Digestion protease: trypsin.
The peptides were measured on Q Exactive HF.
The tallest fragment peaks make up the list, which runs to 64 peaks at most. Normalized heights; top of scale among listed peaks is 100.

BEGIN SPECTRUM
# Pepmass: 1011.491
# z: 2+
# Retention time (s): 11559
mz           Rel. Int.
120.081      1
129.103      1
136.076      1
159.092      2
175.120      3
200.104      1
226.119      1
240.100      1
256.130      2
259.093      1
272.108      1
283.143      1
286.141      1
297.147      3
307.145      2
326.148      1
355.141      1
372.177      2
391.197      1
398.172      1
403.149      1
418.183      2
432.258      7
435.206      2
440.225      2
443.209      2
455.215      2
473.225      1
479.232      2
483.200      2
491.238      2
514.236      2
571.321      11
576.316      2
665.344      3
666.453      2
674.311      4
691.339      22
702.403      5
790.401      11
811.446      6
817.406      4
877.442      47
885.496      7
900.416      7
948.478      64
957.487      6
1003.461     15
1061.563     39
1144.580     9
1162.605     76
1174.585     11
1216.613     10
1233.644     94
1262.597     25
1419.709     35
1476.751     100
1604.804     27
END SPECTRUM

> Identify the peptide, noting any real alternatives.
- MSAQQGWATLASVGSDAVSR, 99%

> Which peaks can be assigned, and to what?
imm(W): 159.092
y1: 175.120
internal AQ: 200.104
b3-H2O: 272.108
internal DAV: 286.141
y4: 432.258
internal QGWA: 443.209
y7-NH3: 674.311
y7: 691.339
y8: 790.401
y9: 877.442
y10: 948.478
y11: 1061.563
y12: 1162.605
y13-NH3: 1216.613
y13: 1233.644
y15: 1476.751
y16: 1604.804

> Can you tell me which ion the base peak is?
The peak at m/z 1476.751 is y15: the last 15 residues (GWATLASVGSDAVSR), charge 1+.

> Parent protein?
ARF1-directed GTPase-activating protein,putative (BN1205_020380, A0A125YTE6, Toxoplasma gondii), residues 474 to 493.

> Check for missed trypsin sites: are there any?
Missed sites: 0.